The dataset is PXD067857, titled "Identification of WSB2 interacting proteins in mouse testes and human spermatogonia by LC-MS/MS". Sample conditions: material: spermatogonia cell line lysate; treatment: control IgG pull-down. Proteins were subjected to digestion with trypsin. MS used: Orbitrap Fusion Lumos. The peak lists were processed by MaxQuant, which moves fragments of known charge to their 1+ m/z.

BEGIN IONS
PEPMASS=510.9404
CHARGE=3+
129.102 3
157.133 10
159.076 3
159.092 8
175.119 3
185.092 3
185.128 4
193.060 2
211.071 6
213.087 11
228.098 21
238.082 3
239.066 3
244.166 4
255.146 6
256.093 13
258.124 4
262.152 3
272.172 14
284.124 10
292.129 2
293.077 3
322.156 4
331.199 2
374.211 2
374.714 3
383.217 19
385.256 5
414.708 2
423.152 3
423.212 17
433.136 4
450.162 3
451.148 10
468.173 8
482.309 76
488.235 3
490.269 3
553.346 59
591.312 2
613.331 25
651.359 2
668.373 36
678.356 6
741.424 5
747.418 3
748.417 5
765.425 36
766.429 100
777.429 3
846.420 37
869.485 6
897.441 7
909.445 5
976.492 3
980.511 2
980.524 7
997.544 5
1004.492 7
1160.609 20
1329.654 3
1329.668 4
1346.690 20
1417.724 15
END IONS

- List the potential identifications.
  LAWYQQKPGQSPK (0.99)

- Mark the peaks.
  244.166 = y2; 331.199 = y3; 613.331 = y6; 741.424 = y7; 869.485 = y8; 997.544 = y9; 1160.609 = y10; 1346.690 = y11; 1417.724 = y12; 185.128 = b2; 129.102 = y1-H2O; 980.511 = y9-NH3; 490.269 = y9-H2O++; 1329.654 = y11-NH3; 157.133 = a2; 159.092 = W immonium